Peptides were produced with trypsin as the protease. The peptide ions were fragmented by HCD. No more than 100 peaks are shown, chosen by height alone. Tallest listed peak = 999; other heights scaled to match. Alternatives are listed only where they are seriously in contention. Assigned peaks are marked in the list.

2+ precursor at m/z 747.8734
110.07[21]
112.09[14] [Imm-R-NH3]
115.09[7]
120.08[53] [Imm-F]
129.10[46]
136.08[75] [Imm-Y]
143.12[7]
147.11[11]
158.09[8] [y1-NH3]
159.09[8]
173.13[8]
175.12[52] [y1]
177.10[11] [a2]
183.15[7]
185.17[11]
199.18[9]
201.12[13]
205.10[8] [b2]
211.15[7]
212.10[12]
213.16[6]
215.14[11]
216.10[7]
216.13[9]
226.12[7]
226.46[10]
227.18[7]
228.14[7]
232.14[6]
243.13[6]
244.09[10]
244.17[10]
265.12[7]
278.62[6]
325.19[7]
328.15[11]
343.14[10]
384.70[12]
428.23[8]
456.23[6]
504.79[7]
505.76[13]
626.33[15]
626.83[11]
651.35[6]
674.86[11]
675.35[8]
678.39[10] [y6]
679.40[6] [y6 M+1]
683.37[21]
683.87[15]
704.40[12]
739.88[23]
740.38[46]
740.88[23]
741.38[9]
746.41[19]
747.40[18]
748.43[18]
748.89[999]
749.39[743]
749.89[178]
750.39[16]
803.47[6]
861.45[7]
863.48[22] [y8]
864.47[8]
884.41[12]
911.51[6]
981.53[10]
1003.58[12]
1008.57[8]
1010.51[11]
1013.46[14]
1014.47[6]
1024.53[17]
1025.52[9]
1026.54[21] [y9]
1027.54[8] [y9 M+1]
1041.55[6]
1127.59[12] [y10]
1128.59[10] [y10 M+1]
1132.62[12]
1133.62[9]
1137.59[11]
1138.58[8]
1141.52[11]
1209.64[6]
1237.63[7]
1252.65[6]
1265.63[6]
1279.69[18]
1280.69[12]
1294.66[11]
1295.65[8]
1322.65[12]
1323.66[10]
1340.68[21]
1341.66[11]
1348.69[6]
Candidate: GFYTYNAFITAAR (0.99)
Chemical formula: C71H99N17O19 | Precursor error: +1.3 ppm | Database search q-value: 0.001 | Observed mass: 1493.732 Da | Order not shown by the fragments: G1-F2, N6-A7, F8-A12